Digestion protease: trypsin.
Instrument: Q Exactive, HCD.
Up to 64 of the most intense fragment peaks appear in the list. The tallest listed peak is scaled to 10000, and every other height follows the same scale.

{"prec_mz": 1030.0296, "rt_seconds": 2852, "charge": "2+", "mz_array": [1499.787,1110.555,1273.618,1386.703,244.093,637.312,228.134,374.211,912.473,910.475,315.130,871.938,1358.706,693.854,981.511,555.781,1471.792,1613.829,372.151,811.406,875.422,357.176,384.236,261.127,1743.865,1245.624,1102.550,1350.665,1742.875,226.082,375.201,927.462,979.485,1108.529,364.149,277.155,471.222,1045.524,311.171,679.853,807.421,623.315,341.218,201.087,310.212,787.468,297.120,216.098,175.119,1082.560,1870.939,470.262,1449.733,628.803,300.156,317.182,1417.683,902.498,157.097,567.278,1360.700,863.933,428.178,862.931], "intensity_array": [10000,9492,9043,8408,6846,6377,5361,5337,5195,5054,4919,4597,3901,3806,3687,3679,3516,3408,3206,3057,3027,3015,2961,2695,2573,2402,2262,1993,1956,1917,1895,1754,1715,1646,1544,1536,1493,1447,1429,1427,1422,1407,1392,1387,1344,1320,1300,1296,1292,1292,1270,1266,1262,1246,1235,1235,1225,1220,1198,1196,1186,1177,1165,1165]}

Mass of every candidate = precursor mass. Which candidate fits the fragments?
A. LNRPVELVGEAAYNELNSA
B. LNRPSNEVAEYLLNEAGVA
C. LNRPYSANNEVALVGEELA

Selected: B, LNRPSNEVAEYLLNEAGVA.

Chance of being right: 99%
Annotated peaks: b13 = 1499.787, b10 = 1110.555, b11 = 1273.618, b12 = 1386.703, int(NE) = 244.093, b11^2+ = 637.312, b2 = 228.134, b8 = 910.475, int(NEA) = 315.130, b15^2+ = 871.938, a12 = 1358.706, b12^2+ = 693.854, b9 = 981.511, b10^2+ = 555.781, a13 = 1471.792, b14 = 1613.829, int(NEAG) = 372.151, b7 = 811.406, int(LNE) = 357.176, b3 = 384.236, b15 isotope = 1743.865, a11 = 1245.624, b15 = 1742.875, int(NE-H2O) = 226.082, b17-NH3^2+ = 927.462, int(AEY) = 364.149, int(YL) = 277.155, b14^2+ = 807.421, int(LLN) = 341.218, int(AE) = 201.087, int(NEA-H2O) = 297.120, int(NE-CO) = 216.098, a10 = 1082.560, b17 = 1870.939, int(LLNE) = 470.262, b11-NH3^2+ = 628.803, int(EVA) = 300.156, y4 = 317.182, int(GV) = 157.097, int(PSNE) = 428.178, b15-H2O^2+ = 862.931